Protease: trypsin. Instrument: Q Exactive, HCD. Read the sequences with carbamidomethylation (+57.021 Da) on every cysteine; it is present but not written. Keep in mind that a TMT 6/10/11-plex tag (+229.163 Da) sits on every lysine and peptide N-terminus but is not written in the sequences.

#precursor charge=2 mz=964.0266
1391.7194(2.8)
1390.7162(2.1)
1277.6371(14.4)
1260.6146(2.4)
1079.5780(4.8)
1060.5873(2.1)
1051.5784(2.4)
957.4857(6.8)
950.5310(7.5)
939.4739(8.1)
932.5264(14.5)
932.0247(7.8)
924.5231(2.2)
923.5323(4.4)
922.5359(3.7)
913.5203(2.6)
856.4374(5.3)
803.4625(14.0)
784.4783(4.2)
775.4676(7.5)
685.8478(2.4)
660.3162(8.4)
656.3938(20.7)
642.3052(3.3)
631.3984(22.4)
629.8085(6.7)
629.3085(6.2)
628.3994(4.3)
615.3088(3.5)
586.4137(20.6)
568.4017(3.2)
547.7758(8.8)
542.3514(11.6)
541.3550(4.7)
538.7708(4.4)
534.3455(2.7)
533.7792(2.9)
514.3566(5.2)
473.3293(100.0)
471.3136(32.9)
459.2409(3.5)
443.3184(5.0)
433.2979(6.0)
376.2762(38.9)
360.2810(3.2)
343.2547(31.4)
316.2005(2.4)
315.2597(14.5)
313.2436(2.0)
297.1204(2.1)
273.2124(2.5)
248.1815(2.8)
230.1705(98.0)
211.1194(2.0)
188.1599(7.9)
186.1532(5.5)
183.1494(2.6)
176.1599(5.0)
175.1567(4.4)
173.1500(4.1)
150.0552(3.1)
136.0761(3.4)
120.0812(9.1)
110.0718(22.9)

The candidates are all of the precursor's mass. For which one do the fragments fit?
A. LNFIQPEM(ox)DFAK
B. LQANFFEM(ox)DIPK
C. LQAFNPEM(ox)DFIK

B
The b and y ions that match come to 3 for A, 10 for B and 5 for C.

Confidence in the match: 0.99
Peak labels: 120.0812 (F immonium) | 230.1705 (tag ion) | 315.2597 (a1) | 343.2547 (b1) | 376.2762 (y1) | 443.3184 (a2) | 471.3136 (b2) | 473.3293 (y2) | 514.3566 (a3) | 542.3514 (b3) | 568.4017 (y3-H2O) | 586.4137 (y3) | 628.3994 (a4) | 656.3938 (b4) | 775.4676 (a5) | 784.4783 (y5-CH4SO) | 803.4625 (b5) | 913.5203 (y6-CH4SO) | 922.5359 (a6) | 932.0247 (p-CH4SO^2+) | 932.5264 (b6-H2O) | 950.5310 (b6) | 1051.5784 (a7) | 1060.5873 (y7-CH4SO) | 1079.5780 (b7) | 1277.6371 (b9-CH4SO) | 1390.7162 (b10-CH4SO) | 1391.7194 (b10-CH4SO 13C)